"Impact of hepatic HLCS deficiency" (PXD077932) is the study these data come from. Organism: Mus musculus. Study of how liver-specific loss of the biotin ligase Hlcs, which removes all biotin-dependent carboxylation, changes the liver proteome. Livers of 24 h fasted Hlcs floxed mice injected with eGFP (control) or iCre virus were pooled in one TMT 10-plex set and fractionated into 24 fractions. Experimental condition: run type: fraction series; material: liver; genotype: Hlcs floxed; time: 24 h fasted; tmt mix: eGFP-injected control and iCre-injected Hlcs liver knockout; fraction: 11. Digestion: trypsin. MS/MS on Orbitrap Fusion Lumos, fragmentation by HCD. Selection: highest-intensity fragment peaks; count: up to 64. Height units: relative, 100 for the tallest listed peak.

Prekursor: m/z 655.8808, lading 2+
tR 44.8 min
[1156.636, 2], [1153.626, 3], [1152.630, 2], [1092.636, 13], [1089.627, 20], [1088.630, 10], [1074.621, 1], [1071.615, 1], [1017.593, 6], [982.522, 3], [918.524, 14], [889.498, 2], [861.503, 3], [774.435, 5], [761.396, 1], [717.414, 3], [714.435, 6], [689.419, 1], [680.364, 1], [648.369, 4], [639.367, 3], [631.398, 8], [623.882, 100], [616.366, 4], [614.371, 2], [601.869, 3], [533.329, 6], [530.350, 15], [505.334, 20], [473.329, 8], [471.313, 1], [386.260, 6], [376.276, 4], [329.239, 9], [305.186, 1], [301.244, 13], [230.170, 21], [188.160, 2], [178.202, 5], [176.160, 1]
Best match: (+229.16)-VGFM(+15.99)TGPK(+229.16) (confidence 0.99)
Molecular formula: C54[13C]8H101N11[15N]2O15S | Error: +0.0 ppm | Protein match: Kynurenine/alpha-aminoadipate aminotransferase, mitochondrial (Aadat, Q9WVM8) | Neutral mass: 1309.747 Da | Residues whose order the peaks leave open: none
Fragment assignments: tag ion (230.17); a1 (301.24); b1 (329.24); y1 (376.28); b2 (386.26); y2 (473.33); a3 (505.33); y3 (530.35); b3 (533.33); y4-17 (614.37); b4-64 (616.37); prec-64^2 (623.88); y4 (631.40); b4 (680.36); y5-64 (714.44); b5-64 (717.41); b6-64 (774.44); y6-64 (861.50); y7-64 (918.52); y7 (982.52)